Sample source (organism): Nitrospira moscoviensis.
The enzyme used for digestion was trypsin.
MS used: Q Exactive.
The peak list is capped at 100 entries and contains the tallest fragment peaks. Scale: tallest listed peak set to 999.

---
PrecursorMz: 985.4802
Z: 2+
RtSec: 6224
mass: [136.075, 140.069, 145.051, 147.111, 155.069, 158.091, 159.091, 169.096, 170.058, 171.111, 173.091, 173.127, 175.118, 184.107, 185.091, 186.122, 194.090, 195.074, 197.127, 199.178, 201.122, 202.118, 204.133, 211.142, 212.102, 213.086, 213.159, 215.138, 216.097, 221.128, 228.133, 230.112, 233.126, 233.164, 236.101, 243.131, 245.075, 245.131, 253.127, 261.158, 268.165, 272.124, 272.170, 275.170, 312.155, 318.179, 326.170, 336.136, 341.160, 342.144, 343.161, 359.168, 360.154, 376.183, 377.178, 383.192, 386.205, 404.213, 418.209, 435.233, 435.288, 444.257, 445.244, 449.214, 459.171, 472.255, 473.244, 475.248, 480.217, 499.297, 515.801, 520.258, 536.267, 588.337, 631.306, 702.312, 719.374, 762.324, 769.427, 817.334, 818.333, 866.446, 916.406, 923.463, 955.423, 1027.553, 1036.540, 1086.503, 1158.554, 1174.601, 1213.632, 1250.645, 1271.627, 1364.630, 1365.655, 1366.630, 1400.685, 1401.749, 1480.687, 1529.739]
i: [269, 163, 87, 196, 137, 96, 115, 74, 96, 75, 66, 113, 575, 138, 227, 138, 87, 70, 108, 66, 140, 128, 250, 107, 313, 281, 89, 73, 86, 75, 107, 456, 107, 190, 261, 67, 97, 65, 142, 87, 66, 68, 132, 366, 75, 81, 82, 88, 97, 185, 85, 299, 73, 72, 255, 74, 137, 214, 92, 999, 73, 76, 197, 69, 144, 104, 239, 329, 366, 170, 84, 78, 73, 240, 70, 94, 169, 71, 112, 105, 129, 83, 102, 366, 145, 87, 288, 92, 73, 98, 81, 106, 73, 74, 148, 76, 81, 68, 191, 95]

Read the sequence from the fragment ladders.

The precursor sits at m/z 985.4802 with charge 2+, so the neutral mass is 1968.946 Da.

Series: y; read from: C-terminus; start: water plus a proton (19.018):
y1 147.111: +128.093 = K
y2 204.133: +57.022 = G
y3 275.170: +71.037 = A
y4 404.213: +129.043 = E
y5 475.248: +71.035 = A
y6 588.337: +113.089 = L/I
y7 719.374: +131.037 = M
y8 866.446: +147.072 = F
y9 923.463: +57.017 = G
y10 1036.540: +113.077 = L/I
y12 1250.645: +214.105 = a gap that could be D + V
y13 1365.655: +115.010 = D
y14 1480.687: +115.032 = D
The whole peptide (MH+) lies 489.27 above the last y ion, matching residues left unassigned

b ions: N-terminus first, starting mass one proton (1.007):
b2 230.112: +229.105 = a gap that could be Q + T
b3 377.178: +147.066 = F

b 377.178 plus y 1480.687 differs from the neutral mass plus two protons by 113.10 = L/I

The steps fix <gap 229.105>FLDD<gap 214.105>LGFMLAEAGK, where a mass stands for residues that they leave open. Leu and Ile weigh the same, so both are written L.

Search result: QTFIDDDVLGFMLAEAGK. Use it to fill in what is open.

QT accounts for the 229.105 gap (calc. 229.106).
DV accounts for the 214.105 gap (calc. 214.095).
The peptide's calculated mass is 1968.950 Da.

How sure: secure, 99%
Ions assigned:
ion	m/z
b2	230.11
y9	923.46
y3	275.17
y5	475.25
b2-H2O	212.10
b3-H2O	359.17
y10	1036.54
b2-NH3	213.09
b3	377.18
y2	204.13
y6	588.34
b4-NH3	473.24
y4	404.21
y1	147.11
y14	1480.69
y7	719.37
y13	1365.66
IDDD internal	459.17
y2-H2O	186.12
y4-H2O	386.21
b7-NH3	818.33
a2	202.12
y12	1250.65
b7-H2O	817.33
b4-H2O	472.26
b8-H2O	916.41
b6-H2O	702.31
b10-H2O	1086.50
GFM internal	336.14
y8	866.45
LGF internal	318.18
b12-H2O	1364.63
b3-NH3	360.15
FID internal	376.18
AEA internal	272.12